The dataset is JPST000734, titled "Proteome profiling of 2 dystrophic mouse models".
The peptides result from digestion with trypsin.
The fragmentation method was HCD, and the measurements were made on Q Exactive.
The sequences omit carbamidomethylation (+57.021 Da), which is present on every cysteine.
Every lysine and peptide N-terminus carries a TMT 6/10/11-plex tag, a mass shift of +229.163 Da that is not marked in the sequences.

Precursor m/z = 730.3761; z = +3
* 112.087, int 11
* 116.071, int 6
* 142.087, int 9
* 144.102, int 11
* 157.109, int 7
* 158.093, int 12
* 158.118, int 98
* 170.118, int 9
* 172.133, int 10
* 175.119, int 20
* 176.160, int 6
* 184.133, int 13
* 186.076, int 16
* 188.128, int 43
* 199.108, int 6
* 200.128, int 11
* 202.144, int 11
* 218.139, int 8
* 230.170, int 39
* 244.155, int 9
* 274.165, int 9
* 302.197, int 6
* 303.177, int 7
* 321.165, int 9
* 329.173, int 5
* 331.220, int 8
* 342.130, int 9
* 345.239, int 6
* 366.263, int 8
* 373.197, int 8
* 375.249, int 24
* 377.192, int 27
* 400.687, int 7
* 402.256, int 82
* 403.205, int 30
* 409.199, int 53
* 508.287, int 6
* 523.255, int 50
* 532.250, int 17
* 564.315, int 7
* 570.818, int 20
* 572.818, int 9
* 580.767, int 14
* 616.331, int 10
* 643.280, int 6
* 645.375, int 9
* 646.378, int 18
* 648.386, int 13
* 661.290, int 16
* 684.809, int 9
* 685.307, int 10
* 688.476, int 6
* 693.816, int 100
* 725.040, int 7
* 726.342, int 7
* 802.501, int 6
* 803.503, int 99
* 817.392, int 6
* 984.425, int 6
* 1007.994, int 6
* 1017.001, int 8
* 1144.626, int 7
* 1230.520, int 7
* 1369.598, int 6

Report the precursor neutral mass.
M = (m/z − 1.00728) × 3 = 2188.106 Da.

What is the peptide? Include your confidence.
  TKDPEDLDREEGNGR 0.99

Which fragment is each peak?
ion	m/z
imm R-NH3	112.087
y1-H2O	157.109
y1-NH3	158.093
y1	175.119
tag ion	230.170
b1	331.220
int DPE	342.130
y7-NH3^2	400.687
b3^2	402.256
y4	403.205
y7^2	409.199
y9^2	523.255
y5	532.250
b6^2	572.818
y10^2	580.767
y6-H2O	643.280
y6	661.290
y12-H2O^2	684.809
y12-NH3^2	685.307
b2	688.476
y12^2	693.816
int PEDLDR	726.342
b3	803.503
y7	817.392
b6	1144.626
y12-NH3	1369.598

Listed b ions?
b1, b2, b3 and b6.